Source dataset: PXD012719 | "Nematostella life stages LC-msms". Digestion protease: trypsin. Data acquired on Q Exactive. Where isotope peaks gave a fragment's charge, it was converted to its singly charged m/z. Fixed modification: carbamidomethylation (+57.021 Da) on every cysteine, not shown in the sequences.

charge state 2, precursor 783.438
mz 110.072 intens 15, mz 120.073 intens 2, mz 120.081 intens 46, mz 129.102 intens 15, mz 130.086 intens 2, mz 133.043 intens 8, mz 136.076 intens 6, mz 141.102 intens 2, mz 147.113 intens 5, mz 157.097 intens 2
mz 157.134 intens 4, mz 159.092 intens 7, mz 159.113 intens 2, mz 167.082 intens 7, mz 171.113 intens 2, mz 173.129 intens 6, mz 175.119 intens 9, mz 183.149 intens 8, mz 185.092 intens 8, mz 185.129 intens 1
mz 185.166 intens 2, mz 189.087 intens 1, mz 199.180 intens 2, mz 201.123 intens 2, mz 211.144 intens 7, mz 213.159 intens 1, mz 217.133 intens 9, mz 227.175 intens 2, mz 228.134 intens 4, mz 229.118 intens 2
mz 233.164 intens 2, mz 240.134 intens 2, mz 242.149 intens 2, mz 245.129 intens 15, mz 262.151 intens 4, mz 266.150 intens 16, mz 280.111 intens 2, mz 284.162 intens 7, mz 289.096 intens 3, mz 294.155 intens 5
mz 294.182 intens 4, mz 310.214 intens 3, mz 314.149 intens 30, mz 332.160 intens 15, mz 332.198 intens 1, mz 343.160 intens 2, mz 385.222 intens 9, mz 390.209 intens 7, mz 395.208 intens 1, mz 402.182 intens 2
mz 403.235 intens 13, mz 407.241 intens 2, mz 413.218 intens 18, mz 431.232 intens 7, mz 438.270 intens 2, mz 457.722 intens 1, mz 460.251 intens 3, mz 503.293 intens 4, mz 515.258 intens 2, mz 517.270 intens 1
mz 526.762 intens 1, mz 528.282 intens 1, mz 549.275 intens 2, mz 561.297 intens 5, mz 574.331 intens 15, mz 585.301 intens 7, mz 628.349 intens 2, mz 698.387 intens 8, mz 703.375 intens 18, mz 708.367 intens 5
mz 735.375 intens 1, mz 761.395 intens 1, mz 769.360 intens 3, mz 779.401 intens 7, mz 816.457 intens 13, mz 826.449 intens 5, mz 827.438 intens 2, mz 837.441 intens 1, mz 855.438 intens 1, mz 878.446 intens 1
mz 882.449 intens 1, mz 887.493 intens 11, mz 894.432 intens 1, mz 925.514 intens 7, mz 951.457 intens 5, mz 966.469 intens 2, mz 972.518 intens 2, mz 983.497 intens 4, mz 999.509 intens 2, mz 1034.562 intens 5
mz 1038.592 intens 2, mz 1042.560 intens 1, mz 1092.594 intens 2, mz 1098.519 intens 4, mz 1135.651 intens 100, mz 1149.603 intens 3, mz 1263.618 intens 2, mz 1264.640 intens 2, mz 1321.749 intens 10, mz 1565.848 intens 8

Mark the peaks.
147.11 is y1, 294.18 is y2, 585.30 is y5, 698.39 is y6, 826.45 is y7, 925.51 is y8, 1135.65 is y10, 1321.75 is y12, 245.13 is b2, 332.16 is b3, 431.23 is b4, 528.28 is b5, 1038.59 is b10, 129.10 is y1-H2O, 130.09 is y1-NH3, 314.15 is b3-H2O, 413.22 is b4-H2O, 217.13 is a2, 403.24 is a4, 157.10 is int. PS-CO, 167.08 is int. PS-H2O, 171.11 is int. LG, 183.15 is int. PL-CO, 185.09 is int. PS, 185.17 is int. LV-CO, 211.14 is int. PL, 213.16 is int. LV, 228.13 is int. VQ, 242.15 is int. QL, 266.15 is int. PSV-H2O, 284.16 is int. PSV, 310.21 is int. VPL, 438.27 is int. PLVQ, 120.08 is imm F

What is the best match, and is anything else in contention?
FPSVPLVQLGSFFK
Probability correct: 0.99

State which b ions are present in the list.
b2, b3, b4, b5 and b10.